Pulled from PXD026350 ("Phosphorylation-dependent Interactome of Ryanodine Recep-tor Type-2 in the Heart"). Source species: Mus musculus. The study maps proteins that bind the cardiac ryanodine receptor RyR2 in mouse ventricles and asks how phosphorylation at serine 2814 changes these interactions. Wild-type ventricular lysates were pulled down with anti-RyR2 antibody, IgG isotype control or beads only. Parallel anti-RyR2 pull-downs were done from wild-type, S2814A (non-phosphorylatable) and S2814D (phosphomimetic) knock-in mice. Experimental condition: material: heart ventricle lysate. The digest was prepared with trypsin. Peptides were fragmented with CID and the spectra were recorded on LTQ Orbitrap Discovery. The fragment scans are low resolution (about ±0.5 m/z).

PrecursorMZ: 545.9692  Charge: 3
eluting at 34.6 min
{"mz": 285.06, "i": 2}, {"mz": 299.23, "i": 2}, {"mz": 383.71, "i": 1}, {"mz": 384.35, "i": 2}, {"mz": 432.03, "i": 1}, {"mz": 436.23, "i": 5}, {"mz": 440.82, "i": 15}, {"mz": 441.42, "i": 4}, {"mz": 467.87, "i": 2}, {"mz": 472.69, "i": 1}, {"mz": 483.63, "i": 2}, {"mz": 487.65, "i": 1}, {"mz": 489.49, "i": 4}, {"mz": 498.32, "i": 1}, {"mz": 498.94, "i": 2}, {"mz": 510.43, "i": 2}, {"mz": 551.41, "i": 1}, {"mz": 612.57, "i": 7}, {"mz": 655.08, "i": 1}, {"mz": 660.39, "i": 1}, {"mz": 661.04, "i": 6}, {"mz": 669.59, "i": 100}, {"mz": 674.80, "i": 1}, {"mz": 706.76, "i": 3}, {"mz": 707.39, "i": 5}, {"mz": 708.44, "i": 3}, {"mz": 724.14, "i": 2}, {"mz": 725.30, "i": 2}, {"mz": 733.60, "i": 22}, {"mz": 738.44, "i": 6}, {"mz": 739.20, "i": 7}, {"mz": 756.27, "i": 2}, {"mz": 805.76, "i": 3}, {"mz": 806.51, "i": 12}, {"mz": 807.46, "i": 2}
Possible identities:
1. [Carbamidomethyl]-IKNEVDSTLTFRR (fairly confident, 85%)
PTMs: carbamidomethylation on the N-terminus; Elemental formula: C70H118N22O23; Matched intensity: 65%; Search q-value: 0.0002; Organism: Mus musculus; Order not shown by the fragments: E4-D6, S7-R13
Interpreted peaks:
mz,ion
669.59,y11²⁺
733.60,y12²⁺
440.82,y7²⁺
612.57,y10²⁺
738.44,b6-H2O
756.27,b6